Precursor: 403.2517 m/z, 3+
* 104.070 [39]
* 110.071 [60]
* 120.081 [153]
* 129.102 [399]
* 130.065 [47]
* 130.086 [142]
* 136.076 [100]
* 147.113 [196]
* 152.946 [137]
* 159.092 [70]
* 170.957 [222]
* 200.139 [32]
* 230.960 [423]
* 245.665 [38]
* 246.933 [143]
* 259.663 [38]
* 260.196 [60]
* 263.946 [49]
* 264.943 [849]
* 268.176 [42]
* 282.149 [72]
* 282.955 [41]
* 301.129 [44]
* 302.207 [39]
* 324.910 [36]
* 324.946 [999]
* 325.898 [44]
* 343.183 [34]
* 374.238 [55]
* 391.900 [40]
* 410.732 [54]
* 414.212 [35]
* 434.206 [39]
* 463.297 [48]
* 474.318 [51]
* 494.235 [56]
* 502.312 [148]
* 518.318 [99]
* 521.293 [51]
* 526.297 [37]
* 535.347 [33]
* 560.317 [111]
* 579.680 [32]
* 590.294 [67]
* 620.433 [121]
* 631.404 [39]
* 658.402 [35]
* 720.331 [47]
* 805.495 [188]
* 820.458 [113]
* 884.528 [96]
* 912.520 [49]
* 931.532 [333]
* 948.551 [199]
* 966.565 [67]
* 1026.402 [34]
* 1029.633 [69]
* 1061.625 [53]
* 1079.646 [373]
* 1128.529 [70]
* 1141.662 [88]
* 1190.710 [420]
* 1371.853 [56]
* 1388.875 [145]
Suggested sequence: KLRHIWNLK (high)
Molecular formula: C57H94N18O11 | Calculated mass: 1206.7349 Da | Cleavages seen: 7 of 8 | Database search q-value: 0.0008 | Observed mass: 1206.733 Da | Stretches of unproven order: R3-H4
Fragment annotation:
- 147.113: y1
- 260.196: y2
- 374.238: y3
- 560.317: y4
- 966.565: y7
- 1079.646: y8
- 535.347: b4
- 268.176: b4++
- 948.551: b7
- 1061.625: b8
- 129.102: y1-H2O
- 130.086: y1-NH3
- 518.318: b4-NH3
- 259.663: b4-NH3++
- 631.404: b5-NH3
- 931.532: b7-NH3
- 414.212: IWN internal
- 110.071: Imm-H
- 159.092: Imm-W

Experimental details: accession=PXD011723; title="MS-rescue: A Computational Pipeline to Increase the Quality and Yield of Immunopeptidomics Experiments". The specimen is from Homo sapiens. Detergent lysis, W6/32 anti-HLA class I immunoprecipitation, acid elution, reversed-phase prefractionation pooled into two fractions (odd/even), nano-UPLC-MS/MS on Orbitrap Fusion Lumos, unspecific cleavage, label-free. Sample conditions: strain: Jurkat; material: cells; health: T-cell acute lymphoblastic leukemia; treatment: lysis with sodium deoxycholate; dose: 0.25% (w/v); extract: HLA class I immunoprecipitation (W6/32); fraction: pooled even fractions. Digestion: none; peptides measured without protease treatment. Instrument of acquisition: Orbitrap Fusion Lumos.